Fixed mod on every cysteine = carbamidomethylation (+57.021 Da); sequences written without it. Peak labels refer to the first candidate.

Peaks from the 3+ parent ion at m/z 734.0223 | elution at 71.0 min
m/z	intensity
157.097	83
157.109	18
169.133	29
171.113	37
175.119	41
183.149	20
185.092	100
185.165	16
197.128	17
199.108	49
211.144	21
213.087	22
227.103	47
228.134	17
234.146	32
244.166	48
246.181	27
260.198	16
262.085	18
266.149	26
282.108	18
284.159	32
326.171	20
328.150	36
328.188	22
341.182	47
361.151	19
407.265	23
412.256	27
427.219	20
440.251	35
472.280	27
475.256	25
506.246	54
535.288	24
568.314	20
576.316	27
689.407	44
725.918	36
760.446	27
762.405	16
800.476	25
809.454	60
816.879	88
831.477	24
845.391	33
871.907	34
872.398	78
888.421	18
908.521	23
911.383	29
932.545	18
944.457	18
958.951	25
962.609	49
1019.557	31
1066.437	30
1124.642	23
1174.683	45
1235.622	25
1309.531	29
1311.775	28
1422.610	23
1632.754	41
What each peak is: 157.097 a2; 185.092 b2; 234.146 y2; 266.149 b3-H2O; 284.159 b3; 341.182 b4; 412.256 a5; 440.251 b5; 568.314 b6; 760.446 b8-H2O; 816.879 y14^2+; 871.907 y15-H2O^2+; 872.398 y15-NH3^2+; 911.383 y8-H2O; 958.951 y17^2+; 1066.437 y9; 1309.531 y11; 1422.610 y12; 1632.754 y14
Possible peptides:
#1 SPVGVQPILNEHT[Formyl]FCAGMSK, probability 35%
Observed mass: 2199.045 Da

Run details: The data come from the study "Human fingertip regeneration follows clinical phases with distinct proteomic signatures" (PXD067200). Taxonomy: Homo sapiens. Sample details: material: wound fluid; clinical group: fingertip amputation wound; treatment: silicone finger cap. The digest was prepared with trypsin. Mass spectrometer: Q Exactive HF.